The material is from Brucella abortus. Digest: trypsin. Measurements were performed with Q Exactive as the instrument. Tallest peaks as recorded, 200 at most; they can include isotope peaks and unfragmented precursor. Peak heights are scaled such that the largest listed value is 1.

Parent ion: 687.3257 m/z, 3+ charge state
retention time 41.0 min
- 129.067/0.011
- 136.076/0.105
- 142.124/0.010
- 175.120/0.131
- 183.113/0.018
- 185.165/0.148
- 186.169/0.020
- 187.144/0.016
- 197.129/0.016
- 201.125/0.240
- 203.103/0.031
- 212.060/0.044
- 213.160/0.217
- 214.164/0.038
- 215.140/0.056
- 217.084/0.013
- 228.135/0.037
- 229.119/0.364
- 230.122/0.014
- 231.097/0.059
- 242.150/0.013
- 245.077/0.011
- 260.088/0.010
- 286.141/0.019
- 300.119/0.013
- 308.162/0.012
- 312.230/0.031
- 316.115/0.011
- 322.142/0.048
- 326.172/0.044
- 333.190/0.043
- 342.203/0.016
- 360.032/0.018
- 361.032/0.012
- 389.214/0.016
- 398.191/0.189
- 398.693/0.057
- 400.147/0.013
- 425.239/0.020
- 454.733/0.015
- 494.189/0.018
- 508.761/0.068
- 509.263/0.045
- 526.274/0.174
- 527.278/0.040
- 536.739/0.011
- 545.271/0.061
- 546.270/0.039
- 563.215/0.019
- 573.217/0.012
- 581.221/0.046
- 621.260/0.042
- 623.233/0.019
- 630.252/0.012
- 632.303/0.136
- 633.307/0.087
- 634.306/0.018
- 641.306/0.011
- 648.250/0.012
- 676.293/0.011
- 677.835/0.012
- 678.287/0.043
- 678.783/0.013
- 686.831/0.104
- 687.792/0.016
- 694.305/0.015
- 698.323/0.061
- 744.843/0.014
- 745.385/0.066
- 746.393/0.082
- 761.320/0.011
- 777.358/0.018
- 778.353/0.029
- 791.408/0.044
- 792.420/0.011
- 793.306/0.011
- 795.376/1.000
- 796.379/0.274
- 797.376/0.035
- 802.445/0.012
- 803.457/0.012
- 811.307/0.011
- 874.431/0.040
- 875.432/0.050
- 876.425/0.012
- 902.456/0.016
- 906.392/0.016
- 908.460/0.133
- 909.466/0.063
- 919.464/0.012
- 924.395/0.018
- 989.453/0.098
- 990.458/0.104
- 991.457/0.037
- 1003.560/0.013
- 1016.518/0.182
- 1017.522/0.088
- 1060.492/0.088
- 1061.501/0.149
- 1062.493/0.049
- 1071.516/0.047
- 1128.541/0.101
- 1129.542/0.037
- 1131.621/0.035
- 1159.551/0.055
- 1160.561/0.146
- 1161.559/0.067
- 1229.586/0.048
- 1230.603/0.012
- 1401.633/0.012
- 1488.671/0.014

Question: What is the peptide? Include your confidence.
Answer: VEITESGDTGYIPGDHVDR - 99%

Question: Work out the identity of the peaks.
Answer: 136.076 Imm-Y | 175.120 y1 | 187.144 internal-IT-28 | 197.129 internal-IT-18 | 201.125 a2 | 203.103 internal-TE-28 | 215.140 internal-IT | 217.084 internal-ES | 229.119 b2 | 230.122 b2 isotope | 231.097 internal-TE | 260.088 internal-SGD | 322.142 internal-TGY | 342.203 b3 | 389.214 y3 | 398.191 y7^2 | 398.693 y7^2 isotope | 425.239 b4-18 | 454.733 y8^2 | 526.274 y4 | 527.278 y4 isotope | 621.260 internal-PGDHVD | 641.306 y5 | 698.323 y6 | 744.843 y14^2 | 777.358 y7-18 | 778.353 y7-17 | 795.376 y7 | 796.379 y7 isotope | 797.376 y7 2nd isotope | 908.460 y8 | 909.466 y8 isotope | 989.453 b10 | 990.458 b10 isotope | 991.457 b10 2nd isotope | 1071.516 y9 | 1128.541 y10 | 1129.542 y10 isotope | 1229.586 y11 | 1401.633 y13 | 1488.671 y14
Probably co-isolated: IVVADEISPDSAR [z=2] - 213.160 b2 | 312.230 b3 | 333.190 y3 | 545.271 y5 | 632.303 y6 | 745.385 y7 | 874.431 y8 | 1060.492 y10